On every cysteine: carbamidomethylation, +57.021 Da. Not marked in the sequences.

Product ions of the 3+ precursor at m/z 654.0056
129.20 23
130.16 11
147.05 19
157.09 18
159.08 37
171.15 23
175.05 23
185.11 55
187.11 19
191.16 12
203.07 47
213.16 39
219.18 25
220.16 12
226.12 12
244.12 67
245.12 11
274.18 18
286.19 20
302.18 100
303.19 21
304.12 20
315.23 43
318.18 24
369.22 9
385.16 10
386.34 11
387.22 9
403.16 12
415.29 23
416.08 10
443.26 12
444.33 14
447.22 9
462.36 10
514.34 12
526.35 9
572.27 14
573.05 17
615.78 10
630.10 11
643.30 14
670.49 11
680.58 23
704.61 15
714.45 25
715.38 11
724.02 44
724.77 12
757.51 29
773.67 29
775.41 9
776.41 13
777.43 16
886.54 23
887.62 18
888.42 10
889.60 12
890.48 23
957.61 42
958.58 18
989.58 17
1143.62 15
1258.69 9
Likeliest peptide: SDVLVSTDWAESNLKAPK 99%
Modified residues: none
Formula: C86H138N22O30
Precursor error: +0.0 ppm
Backbone bonds with an ion: 15 of 17
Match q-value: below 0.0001
Protein match: Putative thiosulfate sulfurtransferase (MSMEG_5789, A0R4C9)
Neutral mass: 1958.995 Da
Stretches of unproven order: S1-D2, N13-L14
Peak labels:
ion	m/z
y1	147.05
y2	244.12
y3	315.23
y4	443.26
y6	670.49
y7	757.51
y8	886.54
y9	957.61
y10	1143.62
y10 2+	572.27
y11	1258.69
y11 2+	630.10
y12 2+	680.58
y13 2+	724.02
y14 2+	773.67
b2	203.07
b3	302.18
b4	415.29
b5	514.34
b2-H2O	185.11
a2	175.05
a3	274.18
immonium W	159.08
y9 iso1	958.58

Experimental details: Material from Mycolicibacterium smegmatis was analysed. Recorded for this sample: material: whole cells; medium: Middlebrook 7H9; time: mid-exponential phase (OD600 0.8); genotype: wild type. Enzymatic digestion was performed using trypsin. Tandem mass spectra were obtained on Orbitrap Fusion. Expect fragment mass errors of up to 0.5 m/z.